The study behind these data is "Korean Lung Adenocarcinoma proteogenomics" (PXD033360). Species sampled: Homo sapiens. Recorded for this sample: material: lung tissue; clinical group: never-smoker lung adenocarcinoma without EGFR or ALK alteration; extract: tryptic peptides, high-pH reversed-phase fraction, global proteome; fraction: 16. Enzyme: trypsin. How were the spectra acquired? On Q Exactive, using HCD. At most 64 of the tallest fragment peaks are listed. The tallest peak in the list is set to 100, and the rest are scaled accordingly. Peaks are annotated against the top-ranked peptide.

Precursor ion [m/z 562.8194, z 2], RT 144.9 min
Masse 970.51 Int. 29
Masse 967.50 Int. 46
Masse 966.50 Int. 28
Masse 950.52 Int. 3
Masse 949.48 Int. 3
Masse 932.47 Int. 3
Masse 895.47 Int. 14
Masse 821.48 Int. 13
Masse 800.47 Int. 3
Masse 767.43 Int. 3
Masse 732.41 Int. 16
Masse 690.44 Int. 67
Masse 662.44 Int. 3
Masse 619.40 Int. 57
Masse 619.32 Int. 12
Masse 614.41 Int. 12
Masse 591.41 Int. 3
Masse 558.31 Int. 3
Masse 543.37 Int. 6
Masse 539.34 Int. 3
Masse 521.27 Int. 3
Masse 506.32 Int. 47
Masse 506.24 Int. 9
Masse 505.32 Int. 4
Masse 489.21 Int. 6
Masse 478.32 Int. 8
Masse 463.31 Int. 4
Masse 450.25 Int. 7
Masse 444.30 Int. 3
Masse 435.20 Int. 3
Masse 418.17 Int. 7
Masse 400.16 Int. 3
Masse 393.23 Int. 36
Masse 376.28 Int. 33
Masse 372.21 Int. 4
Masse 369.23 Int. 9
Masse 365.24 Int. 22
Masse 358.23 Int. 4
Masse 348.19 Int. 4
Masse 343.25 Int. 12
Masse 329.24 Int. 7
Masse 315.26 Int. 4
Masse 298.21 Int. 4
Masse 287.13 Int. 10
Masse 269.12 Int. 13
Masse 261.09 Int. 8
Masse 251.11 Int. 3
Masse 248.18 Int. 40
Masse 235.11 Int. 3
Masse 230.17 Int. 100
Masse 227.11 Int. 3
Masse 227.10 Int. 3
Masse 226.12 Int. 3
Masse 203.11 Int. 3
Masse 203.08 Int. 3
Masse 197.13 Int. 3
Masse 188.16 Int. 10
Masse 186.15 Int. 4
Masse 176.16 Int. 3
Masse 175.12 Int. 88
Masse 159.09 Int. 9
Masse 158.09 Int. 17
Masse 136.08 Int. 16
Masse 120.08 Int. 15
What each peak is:
- y1 +R, 175.12
- y3 +ME, 435.20
- y4 +A, 506.24
- y5 +L, 619.32
- y6 +L, 732.41
- b1 +[TMT6plex]-Y, 393.23
- b2 +L, 506.32
- b3 +L, 619.40
- b4 +A, 690.44
- b5 +M, 821.48
- b6 +E, 950.52
- y1-NH3, 158.09
- y2-NH3, 287.13
- y3-NH3, 418.17
- y4-NH3, 489.21
- a1, 365.24
- a2, 478.32
- a3, 591.41
- a4, 662.44
- internal AM, 203.08
- internal ME, 261.09
- internal LLA, 298.21
- imm(Y), 136.08
- cleaved tag, 230.17
Suggested sequence: [TMT6plex]-YLLAMER, high
PTMs: a TMT 6/10/11-plex tag on the N-terminus | Elemental formula: C48[13C]4H86N11[15N]O13S | Mass error: -1.8 ppm | Share of listed intensity explained: 60% | Bonds covered: 6 of 6 | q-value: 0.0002 | From protein: Spliceosome associated factor 3, U4/U6 recycling protein (SART3, Q15020) | Location: 385-391 | Measured neutral mass: 1123.624 Da